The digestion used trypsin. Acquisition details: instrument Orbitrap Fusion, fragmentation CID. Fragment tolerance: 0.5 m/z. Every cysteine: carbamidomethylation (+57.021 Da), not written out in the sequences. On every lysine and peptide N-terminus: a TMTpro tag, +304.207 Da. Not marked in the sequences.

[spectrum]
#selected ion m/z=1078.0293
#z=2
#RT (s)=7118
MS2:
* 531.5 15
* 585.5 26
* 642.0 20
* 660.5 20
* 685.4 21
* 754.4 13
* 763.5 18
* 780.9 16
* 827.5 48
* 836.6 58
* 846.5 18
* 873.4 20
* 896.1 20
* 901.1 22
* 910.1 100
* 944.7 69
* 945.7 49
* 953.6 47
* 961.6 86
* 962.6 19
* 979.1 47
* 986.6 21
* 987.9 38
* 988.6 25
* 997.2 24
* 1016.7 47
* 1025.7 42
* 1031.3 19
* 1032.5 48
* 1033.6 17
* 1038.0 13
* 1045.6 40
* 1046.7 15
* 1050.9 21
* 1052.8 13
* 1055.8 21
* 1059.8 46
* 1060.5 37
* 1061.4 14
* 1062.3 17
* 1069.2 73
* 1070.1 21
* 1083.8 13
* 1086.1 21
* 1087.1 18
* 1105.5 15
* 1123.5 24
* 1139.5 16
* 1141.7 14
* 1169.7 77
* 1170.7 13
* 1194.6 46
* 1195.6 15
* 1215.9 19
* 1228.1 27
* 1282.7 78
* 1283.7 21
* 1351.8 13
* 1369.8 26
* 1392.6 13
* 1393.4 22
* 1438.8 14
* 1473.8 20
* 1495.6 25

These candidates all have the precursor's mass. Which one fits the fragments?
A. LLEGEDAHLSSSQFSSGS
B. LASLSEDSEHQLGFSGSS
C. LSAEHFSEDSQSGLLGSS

(A)
The b and y ions that match come to 21 for A, 4 for B and 3 for C.

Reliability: 0.99
Fragment assignments: 531.5 = b2; 660.5 = b3; 685.4 = b10^2; 836.6 = b13^2; 846.5 = b5; 873.4 = y9; 910.1 = b14^2; 953.6 = b15^2; 961.6 = b6; 962.6 = b6+i; 986.6 = y10; 997.2 = b16^2; 1025.7 = b17^2; 1032.5 = b7; 1033.6 = b7+i; 1069.2 = parent-H2O^2; 1123.5 = y11; 1141.7 = a8; 1169.7 = b8; 1170.7 = b8+i; 1194.6 = y12; 1195.6 = y12+i; 1282.7 = b9; 1283.7 = b9+i; 1351.8 = b10-H2O; 1369.8 = b10; 1438.8 = b11-H2O or y14; 1495.6 = y15